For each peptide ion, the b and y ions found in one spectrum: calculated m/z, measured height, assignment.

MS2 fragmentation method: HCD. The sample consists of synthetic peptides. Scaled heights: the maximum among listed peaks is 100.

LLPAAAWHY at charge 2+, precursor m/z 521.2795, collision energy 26
mass=227.18, height=7 b2
mass=319.14, height=2 y2
mass=408.20, height=100 y7²⁺
mass=464.74, height=1 y8²⁺
mass=505.22, height=1 y3
mass=576.26, height=2 y4
mass=647.29, height=6 y5
mass=718.33, height=4 y6
mass=815.38, height=24 y7

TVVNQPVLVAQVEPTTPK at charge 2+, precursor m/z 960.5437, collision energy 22
mass=201.12, height=18 b2
mass=244.17, height=20 y2
mass=300.19, height=13 b3
mass=345.21, height=4 y3
mass=414.23, height=14 b4
mass=446.26, height=1 y4
mass=542.29, height=74 b5
mass=543.31, height=53 y5
mass=639.35, height=3 b6
mass=672.36, height=17 y6
mass=689.90, height=12 y13²⁺
mass=738.41, height=8 b7
mass=753.93, height=8 y14²⁺
mass=771.42, height=8 y7
mass=810.95, height=16 y15²⁺
mass=851.50, height=11 b8
mass=860.49, height=21 y16²⁺
mass=899.48, height=12 y8
mass=950.57, height=17 b9
mass=970.52, height=44 y9
mass=1021.60, height=4 b10
mass=1069.59, height=22 y10
mass=1149.66, height=2 b11
mass=1182.67, height=14 y11
mass=1248.73, height=4 b12
mass=1281.74, height=4 y12
mass=1377.77, height=8 b13
mass=1378.79, height=100 y13
mass=1506.85, height=6 y14
mass=1620.90, height=4 y15
mass=1676.92, height=2 b16

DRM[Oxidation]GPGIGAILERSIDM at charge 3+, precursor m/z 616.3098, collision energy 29
mass=150.06, height=63 y1
mass=265.09, height=52 y2
mass=315.64, height=2 b6²⁺
mass=372.18, height=11 b7²⁺
mass=378.17, height=2 y3
mass=400.69, height=21 b8²⁺
mass=432.22, height=13 y7²⁺
mass=436.21, height=53 b9²⁺
mass=476.19, height=2 b4
mass=488.76, height=6 y8²⁺
mass=492.75, height=25 b10²⁺
mass=524.28, height=2 y9²⁺
mass=549.29, height=6 b11²⁺
mass=621.30, height=14 y5
mass=630.27, height=13 b6
mass=691.86, height=16 b13²⁺
mass=735.38, height=23 b14²⁺
mass=743.35, height=20 b7
mass=750.35, height=65 y6
mass=791.92, height=83 b15²⁺
mass=800.37, height=18 b8
mass=849.44, height=58 b16²⁺
mass=863.43, height=100 y7
mass=871.41, height=70 b9
mass=976.51, height=26 y8
mass=984.49, height=24 b10
mass=1047.55, height=7 y9
mass=1104.57, height=13 y10

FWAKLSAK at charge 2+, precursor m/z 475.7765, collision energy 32
mass=147.11, height=13 y1
mass=218.15, height=5 y2
mass=305.18, height=19 y3
mass=334.15, height=25 b2
mass=402.24, height=23 y7²⁺
mass=405.19, height=3 b3
mass=418.27, height=21 y4
mass=546.36, height=17 y5
mass=617.40, height=100 y6
mass=646.37, height=2 b5
mass=733.40, height=1 b6
mass=803.48, height=22 y7

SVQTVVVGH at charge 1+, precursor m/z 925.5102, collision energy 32
mass=156.08, height=73 y1
mass=187.11, height=21 b2
mass=213.10, height=100 y2
mass=312.17, height=89 y3
mass=315.17, height=60 b3
mass=411.24, height=68 y4
mass=416.21, height=83 b4
mass=510.30, height=14 y5
mass=515.28, height=54 b5
mass=611.35, height=10 y6
mass=614.35, height=32 b6
mass=713.42, height=3 b7
mass=770.44, height=5 b8

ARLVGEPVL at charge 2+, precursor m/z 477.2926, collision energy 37
mass=132.10, height=10 y1
mass=228.15, height=3 b2
mass=231.17, height=1 y2
mass=328.22, height=2 y3
mass=341.23, height=2 b3
mass=362.21, height=1 b7²⁺
mass=440.30, height=9 b4
mass=497.32, height=10 b5
mass=626.36, height=100 b6
mass=723.41, height=6 b7
mass=822.48, height=4 b8

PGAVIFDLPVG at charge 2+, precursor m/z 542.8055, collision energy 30
mass=175.11, height=5 y2
mass=226.12, height=11 b3
mass=272.16, height=100 y3
mass=325.19, height=33 b4
mass=385.24, height=7 y4
mass=438.27, height=20 b5
mass=585.34, height=11 b6
mass=647.34, height=2 y6
mass=700.37, height=70 b7
mass=813.45, height=51 b8

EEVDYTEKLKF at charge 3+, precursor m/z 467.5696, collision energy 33
mass=166.09, height=99 y1
mass=259.09, height=14 b2
mass=294.18, height=46 y2
mass=383.23, height=27 y6²⁺
mass=407.27, height=18 y3
mass=464.76, height=61 y7²⁺
mass=522.27, height=96 y8²⁺
mass=535.36, height=38 y4
mass=571.81, height=18 y9²⁺
mass=636.33, height=8 y10²⁺
mass=664.40, height=49 y5
mass=765.45, height=100 y6
mass=928.51, height=25 y7
mass=1043.54, height=25 y8

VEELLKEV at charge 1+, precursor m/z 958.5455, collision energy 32
mass=229.12, height=46 b2
mass=358.16, height=100 b3
mass=375.22, height=44 y3
mass=471.24, height=71 b4
mass=488.31, height=16 y4
mass=584.33, height=17 b5
mass=601.39, height=4 y5
mass=712.42, height=7 b6
mass=730.43, height=3 y6
mass=841.47, height=34 b7
mass=859.48, height=4 y7

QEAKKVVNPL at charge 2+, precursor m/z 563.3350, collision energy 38
mass=229.15, height=100 y2
mass=258.11, height=5 b2
mass=329.15, height=3 b3
mass=343.20, height=4 y3
mass=457.24, height=2 b4
mass=585.34, height=2 b5
mass=669.43, height=1 y6
mass=684.40, height=3 b6
mass=783.47, height=5 b7
mass=868.56, height=2 y8
mass=897.52, height=2 b8